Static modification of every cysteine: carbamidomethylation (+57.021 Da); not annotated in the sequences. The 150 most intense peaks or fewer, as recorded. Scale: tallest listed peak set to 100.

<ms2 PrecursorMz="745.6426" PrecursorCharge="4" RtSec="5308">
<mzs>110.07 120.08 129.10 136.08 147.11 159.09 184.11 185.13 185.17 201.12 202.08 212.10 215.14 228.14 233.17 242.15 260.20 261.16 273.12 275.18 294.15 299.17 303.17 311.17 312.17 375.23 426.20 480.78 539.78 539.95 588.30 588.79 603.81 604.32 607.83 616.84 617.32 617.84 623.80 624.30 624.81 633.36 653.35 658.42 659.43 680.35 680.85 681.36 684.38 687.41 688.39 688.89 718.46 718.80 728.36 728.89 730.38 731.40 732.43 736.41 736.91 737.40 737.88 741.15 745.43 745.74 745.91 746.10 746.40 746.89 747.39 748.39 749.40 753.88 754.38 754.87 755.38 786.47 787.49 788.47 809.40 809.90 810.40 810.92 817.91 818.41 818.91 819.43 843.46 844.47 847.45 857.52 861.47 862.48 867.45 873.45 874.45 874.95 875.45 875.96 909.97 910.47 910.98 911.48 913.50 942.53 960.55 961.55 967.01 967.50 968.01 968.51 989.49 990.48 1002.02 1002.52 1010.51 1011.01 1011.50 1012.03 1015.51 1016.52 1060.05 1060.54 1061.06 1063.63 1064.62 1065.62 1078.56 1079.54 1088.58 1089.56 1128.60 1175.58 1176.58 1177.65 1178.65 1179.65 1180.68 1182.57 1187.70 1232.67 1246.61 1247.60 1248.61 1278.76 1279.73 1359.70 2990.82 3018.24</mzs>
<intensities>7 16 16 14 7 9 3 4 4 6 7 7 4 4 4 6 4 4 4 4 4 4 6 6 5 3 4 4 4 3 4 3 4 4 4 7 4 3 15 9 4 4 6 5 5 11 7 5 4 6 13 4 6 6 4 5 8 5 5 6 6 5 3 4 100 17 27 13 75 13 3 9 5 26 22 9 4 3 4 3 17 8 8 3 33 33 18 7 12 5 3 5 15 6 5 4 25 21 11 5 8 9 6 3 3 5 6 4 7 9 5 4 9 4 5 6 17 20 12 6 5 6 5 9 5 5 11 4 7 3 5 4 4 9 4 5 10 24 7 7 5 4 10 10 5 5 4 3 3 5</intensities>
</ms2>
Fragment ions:
mz,ion
110.07,immonium H
120.08,immonium F
129.10,y1-18
136.08,immonium Y
147.11,y1
185.13,int. AI
201.12,a2
202.08,int. SN
233.17,int. FL-28
242.15,int. IQ
261.16,int. FL
273.12,int. SNA
299.17,int. NAI
480.78,b8^2
588.30,y9^2
588.79,y9^2+i
607.83,b11-18^2
616.84,b11^2
623.80,y10^2
624.30,y10^2+i
680.35,y11^2
680.85,y11^2+i
681.36,y11^2+2i
728.89,b13-17^2
730.38,b6-18
737.40,b13^2
741.15,precursor-18^4
748.39,b6
749.40,b6+i
753.88,y12^2
754.38,y12^2+i
809.40,y13-17^2
809.90,y13-17^2+i
810.40,y13-17^2+2i
817.91,y13^2
818.41,y13^2+i
818.91,y13^2+2i
843.46,b7-18
844.47,b7-18+i
861.47,b7
874.45,y14^2
874.95,y14^2+i
909.97,y15^2
910.47,y15^2+i
942.53,b8-18
960.55,b8
961.55,b8+i
967.01,y16^2
967.50,y16^2+i
968.01,y16^2+2i
968.51,y16^2+3i
989.49,y7
1010.51,y17^2
1011.01,y17^2+i
1011.50,y17^2+2i
1060.05,y18^2
1175.58,y9
1232.67,b11
1246.61,y10
1247.60,y10+i
1248.61,y10+2i
1359.70,y11
Leading candidate: EVKYDLLVSNAIQFLASVCERPHYK
Certainty: 99%
Close rivals: nothing close
Calculated monoisotopic mass: 2978.5324 Da; Bonds covered: 13 of 24; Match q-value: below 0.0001; Source protein: Exportin-2 (Cse1l, Q9ERK4); Residues: 307-331; Species: Mus musculus
Probable co-eluting peptide: NPVDYIQGLLDLK [z=2] - b2 212.10, y2 260.20, b3 311.17, b4 426.20, y6 658.42, y7 786.47, y10 1177.65

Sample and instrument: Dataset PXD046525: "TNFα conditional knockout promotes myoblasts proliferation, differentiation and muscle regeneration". This one is from Mus musculus. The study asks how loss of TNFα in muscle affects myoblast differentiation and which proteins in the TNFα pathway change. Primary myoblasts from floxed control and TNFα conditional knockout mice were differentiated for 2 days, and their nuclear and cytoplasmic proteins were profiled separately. Recorded for this sample: material: primary myoblasts; genotype: floxed control (Tnf flox); time: 2 days differentiation; extract: cytoplasmic protein fraction. Digestion was done with trypsin. Mass spectrometer Orbitrap Exploris 480, fragmentation HCD.